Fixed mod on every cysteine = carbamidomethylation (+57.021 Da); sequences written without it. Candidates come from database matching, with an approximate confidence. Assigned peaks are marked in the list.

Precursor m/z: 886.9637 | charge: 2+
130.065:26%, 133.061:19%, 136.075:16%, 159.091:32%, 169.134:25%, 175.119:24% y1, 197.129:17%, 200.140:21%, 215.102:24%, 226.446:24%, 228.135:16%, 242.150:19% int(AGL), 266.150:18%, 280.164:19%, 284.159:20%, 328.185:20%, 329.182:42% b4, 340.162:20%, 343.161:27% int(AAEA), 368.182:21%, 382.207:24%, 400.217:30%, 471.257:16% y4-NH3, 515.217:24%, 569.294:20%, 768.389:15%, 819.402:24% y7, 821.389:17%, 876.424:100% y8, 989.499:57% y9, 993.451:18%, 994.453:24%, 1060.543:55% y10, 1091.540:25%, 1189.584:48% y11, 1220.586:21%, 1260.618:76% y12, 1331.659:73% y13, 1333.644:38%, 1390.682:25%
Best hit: ISAGLAAEALGAMEEALR, probability 99%
Calculated monoisotopic mass: 1771.9138 Da
Share of listed intensity explained: 48%
Bonds covered: 9 of 17

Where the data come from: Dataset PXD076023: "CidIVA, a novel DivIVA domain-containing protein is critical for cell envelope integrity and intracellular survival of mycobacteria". FLAG immunoprecipitation from cell lysates; reduction with TCEP, alkylation with iodoacetamide, trypsin digestion 16 h at 37 °C, C18 cleanup; LC-MS/MS on Orbitrap, Proteome Discoverer results. The sample: organism: Mycobacterium smegmatis; material: cell lysate immunoprecipitate; treatment: anti-FLAG pull-down; time: 12 h growth. Digest: trypsin. Data were collected with HCD fragmentation on orbitrap.